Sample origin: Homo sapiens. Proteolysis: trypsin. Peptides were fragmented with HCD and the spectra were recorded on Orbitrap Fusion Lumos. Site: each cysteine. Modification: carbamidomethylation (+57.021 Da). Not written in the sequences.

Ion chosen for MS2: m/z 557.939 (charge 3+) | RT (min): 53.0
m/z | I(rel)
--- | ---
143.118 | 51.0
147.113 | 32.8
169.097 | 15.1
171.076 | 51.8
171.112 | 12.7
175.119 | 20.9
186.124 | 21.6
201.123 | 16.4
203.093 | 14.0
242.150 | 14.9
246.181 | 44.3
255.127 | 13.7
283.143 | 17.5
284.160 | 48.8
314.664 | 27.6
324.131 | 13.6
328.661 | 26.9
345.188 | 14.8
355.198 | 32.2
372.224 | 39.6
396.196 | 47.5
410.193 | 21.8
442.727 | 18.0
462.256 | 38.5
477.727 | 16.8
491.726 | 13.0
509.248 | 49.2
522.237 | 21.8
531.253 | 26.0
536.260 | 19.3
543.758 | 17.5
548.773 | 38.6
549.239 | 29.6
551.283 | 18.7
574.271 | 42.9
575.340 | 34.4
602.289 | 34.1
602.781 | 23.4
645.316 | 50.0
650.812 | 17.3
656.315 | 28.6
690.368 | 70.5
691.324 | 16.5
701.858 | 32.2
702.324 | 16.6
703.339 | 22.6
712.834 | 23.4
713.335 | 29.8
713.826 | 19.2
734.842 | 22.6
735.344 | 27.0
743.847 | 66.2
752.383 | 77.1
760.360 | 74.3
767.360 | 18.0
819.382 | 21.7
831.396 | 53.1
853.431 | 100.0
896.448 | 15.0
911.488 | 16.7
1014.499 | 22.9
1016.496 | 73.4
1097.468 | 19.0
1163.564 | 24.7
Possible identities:
1. GKEGHFYYN(deam)ISEVK, probability 99%
Formula: C77H110N18O24
Share of listed intensity explained: 42%
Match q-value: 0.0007
Protein match: Phospholipid transfer protein (PLTP, P55058)
Organism: Homo sapiens
Neutral mass: 1670.795 Da
Marked peaks: 147.113 is y1; 169.097 is b2-NH3; 186.124 is b2; 201.123 is IS internal; 246.181 is y2; 255.127 is b5++; 324.131 is EGH internal; 328.661 is b6++; 410.193 is b7++; 462.256 is y4; 491.726 is b8++; 509.248 is b5; 549.239 is b9++; 575.340 is y5; 650.812 is y10++; 656.315 is b6; 690.368 is y6; 734.842 is y12-H2O++; 735.344 is y12-H2O++ iso1; 743.847 is y12++; 819.382 is b7; 853.431 is y7; 1016.496 is y8; 1097.468 is b9; 1163.564 is y9